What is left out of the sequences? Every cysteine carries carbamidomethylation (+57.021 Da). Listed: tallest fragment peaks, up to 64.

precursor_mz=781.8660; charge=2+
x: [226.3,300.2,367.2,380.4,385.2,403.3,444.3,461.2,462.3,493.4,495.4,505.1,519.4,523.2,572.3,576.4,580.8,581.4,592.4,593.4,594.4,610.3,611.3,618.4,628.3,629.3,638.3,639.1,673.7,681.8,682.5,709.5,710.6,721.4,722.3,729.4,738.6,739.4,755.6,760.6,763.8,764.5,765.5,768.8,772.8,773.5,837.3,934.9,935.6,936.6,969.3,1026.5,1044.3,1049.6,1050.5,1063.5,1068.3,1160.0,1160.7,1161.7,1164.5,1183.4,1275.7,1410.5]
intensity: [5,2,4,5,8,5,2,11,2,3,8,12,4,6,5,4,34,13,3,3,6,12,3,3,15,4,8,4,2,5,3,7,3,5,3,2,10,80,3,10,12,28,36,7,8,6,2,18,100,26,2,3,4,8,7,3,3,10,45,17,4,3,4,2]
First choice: EASDPQPEDVDGGLK[Label:13C(6)] (confidence 99%)
Explained intensity: 46%
Cleavages seen: 9 of 14
Species: Mus musculus
Stretches of unproven order: E1-S3, P7-E8, G12-L14
Fragment ions: y4 (380.4) | b4-H2O (385.2) | b4 (403.3) | y5 (495.4) | y6-H2O (576.4) | y11 2+ (580.8) | y6 (594.4) | b6-H2O (610.3) | b6 (628.3) | b6 isotope (629.3) | y7 (709.5) | y7 isotope (710.6) | b8-NH3 (837.3) | y9 (935.6) | y9 isotope (936.6) | b9 (969.3) | y10 (1063.5) | y11 (1160.7) | y11 isotope (1161.7) | y12 (1275.7) | b14 (1410.5)

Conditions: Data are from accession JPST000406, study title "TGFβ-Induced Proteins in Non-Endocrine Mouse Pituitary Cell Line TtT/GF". The sample material stems from Mus musculus. The study asks which proteins are induced by TGFβ in the mouse pituitary cell line TtT/GF, which has folliculostellate and pericyte-like properties. SILAC was used: vehicle-treated cells in light medium were mixed with heavy-labelled cells treated with TGFβ or with the TGFβ receptor I inhibitor SB431542, in three experiments, with fractionated samples measured twice. Experimental condition: strain: TtT/GF; material: cultured cells; silac mix: vehicle (light) and TGFβ (heavy); fraction: fraction 1. Protease: trypsin. Instrument of acquisition: LTQ Orbitrap. Low-resolution MS/MS; allow 0.5 m/z on fragment masses.